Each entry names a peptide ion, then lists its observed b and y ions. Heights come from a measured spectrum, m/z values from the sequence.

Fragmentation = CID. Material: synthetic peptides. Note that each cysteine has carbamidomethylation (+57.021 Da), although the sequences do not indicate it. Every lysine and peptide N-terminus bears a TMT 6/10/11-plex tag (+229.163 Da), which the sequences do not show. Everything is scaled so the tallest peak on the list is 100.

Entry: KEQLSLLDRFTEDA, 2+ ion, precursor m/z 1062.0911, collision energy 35
587.428/3.00 "b1"
635.910/1.00 "b7²⁺"
693.424/5.00 "b8²⁺"
716.471/4.00 "b2"
738.342/14.00 "y6"
771.474/3.00 "b9²⁺"
844.529/4.00 "b3"
853.369/2.00 "y7"
895.532/2.00 "b11²⁺"
957.613/3.00 "b4"
960.054/9.00 "b12²⁺"
966.453/2.00 "y8"
1017.567/100.00 "b13²⁺"
1044.645/6.00 "b5"
1157.729/2.00 "b6"
1166.569/2.00 "y10"
1270.813/3.00 "b7"
1279.653/1.00 "y11"
1385.840/18.99 "b8"
1407.711/2.00 "y12"
1536.754/2.00 "y13"

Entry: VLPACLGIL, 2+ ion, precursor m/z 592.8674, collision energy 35
415.292/5.56 "y4"
442.323/33.32 "b2"
575.322/11.11 "y5"
610.413/5.56 "b4"
743.412/11.11 "y7"
770.443/16.66 "b5"
883.527/22.22 "b6"
940.549/100.00 "b7"

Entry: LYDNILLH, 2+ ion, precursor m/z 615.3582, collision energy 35
269.161/18.01 "y2"
343.254/4.00 "b1"
382.245/6.00 "y3"
495.329/1.00 "y4"
506.318/3.00 "b2"
609.372/8.00 "y5"
621.345/13.00 "b3"
735.387/12.00 "b4"
848.472/34.01 "b5"
887.462/2.00 "y7"
961.556/56.01 "b6"
1074.640/100.00 "b7"

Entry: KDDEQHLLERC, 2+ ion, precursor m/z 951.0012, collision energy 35
335.150/5.00 "y2"
345.684/2.00 "y5²⁺"
464.192/2.00 "y3"
537.795/5.00 "b5²⁺"
577.276/6.00 "y4"
587.428/22.00 "b1"
600.277/2.00 "y9²⁺"
606.325/17.00 "b6²⁺"
657.791/4.00 "y10²⁺"
662.867/18.99 "b7²⁺"
690.360/11.00 "y5"
702.455/68.02 "b2"
719.409/16.00 "b8²⁺"
783.930/15.00 "b9²⁺"
817.482/100.00 "b3"
827.419/13.00 "y6"
861.981/79.00 "b10²⁺"
955.478/6.00 "y7"
1074.583/10.00 "b5"
1084.520/74.02 "y8"
1199.547/54.98 "y9"
1211.642/8.00 "b6"
1314.574/16.00 "y10"
1324.726/6.00 "b7"
1437.810/5.00 "b8"
1566.853/11.00 "b9"

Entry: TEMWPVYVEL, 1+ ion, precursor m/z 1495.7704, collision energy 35
460.260/13.00 "b2"
591.301/32.01 "b3"
719.397/5.00 "y6"
777.380/100.00 "b4"
874.433/9.00 "b5"
905.477/7.00 "y7"
973.501/45.00 "b6"
1036.517/2.00 "y8"
1136.565/77.98 "b7"
1235.633/93.99 "b8"
1364.676/79.00 "b9"

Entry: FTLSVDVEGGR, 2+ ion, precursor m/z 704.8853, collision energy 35
289.162/22.00 "y3"
316.654/3.00 "y6²⁺"
377.239/11.00 "b1"
409.704/4.00 "y8²⁺"
418.204/3.00 "y4"
478.286/13.00 "b2"
517.273/100.00 "y5"
591.370/27.00 "b3"
632.300/12.00 "y6"
678.402/35.01 "b4"
731.368/8.00 "y7"
777.471/12.00 "b5"
818.400/24.00 "y8"
892.498/98.00 "b6"
931.484/14.00 "y9"
991.566/10.00 "b7"
1032.532/27.00 "y10"
1120.609/24.00 "b8"
1177.630/3.00 "b9"
1234.652/9.00 "b10"

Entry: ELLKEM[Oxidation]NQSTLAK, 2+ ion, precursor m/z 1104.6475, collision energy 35
376.276/100.00 "y1"
447.313/50.00 "y2"
925.545/50.00 "y12²⁺"
942.639/50.00 "b4"
1071.681/100.00 "b5"

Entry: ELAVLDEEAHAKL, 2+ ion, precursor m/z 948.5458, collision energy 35
359.213/21.00 "b1"
472.297/27.00 "b2"
489.360/24.00 "y2"
543.334/52.00 "b3"
560.397/28.00 "y3"
642.402/52.00 "b4"
668.851/1.00 "b10²⁺"
677.382/2.00 "y10²⁺"
697.456/26.00 "y4"
704.370/4.00 "b11²⁺"
712.901/2.00 "y11²⁺"
755.486/27.00 "b5"
768.493/30.00 "y5"
769.443/11.00 "y12²⁺"
870.513/93.99 "b6"
882.998/100.00 "b12²⁺"
897.536/20.00 "y6"
999.556/18.01 "b7"
1026.578/60.01 "y7"
1128.599/27.00 "b8"
1141.605/38.99 "y8"
1199.636/26.00 "b9"
1254.689/48.00 "y9"
1336.695/17.00 "b10"
1353.758/21.00 "y10"
1407.732/16.00 "b11"
1424.795/23.00 "y11"
1537.879/10.00 "y12"

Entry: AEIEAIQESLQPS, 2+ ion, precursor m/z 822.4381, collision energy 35
301.207/5.66 "b1"
331.161/9.43 "y3"
430.250/7.55 "b2"
444.245/1.89 "y4"
531.277/1.89 "y5"
543.334/5.66 "b3"
660.320/5.66 "y6"
672.377/11.32 "b4"
743.414/22.65 "b5"
788.378/11.32 "y7"
856.498/64.19 "b6"
901.463/5.66 "y8"
972.500/1.89 "y9"
984.556/20.76 "b7"
1113.599/18.87 "b8"
1200.631/5.66 "b9"
1313.715/16.98 "b10"
1441.774/100.00 "b11"

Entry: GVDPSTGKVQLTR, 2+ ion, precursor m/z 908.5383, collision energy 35
287.192/2.00 "b1"
386.260/4.00 "b2"
501.287/52.98 "b3"
616.378/1.00 "y5"
650.387/1.00 "b9²⁺"
658.398/100.00 "y10²⁺"
714.417/2.00 "b10²⁺"
715.912/1.00 "y11²⁺"
821.482/2.00 "b12²⁺"
1030.657/3.00 "y7"
1299.767/2.00 "b9"
1315.790/68.99 "y10"
1430.816/2.00 "y11"
1641.958/1.00 "b12"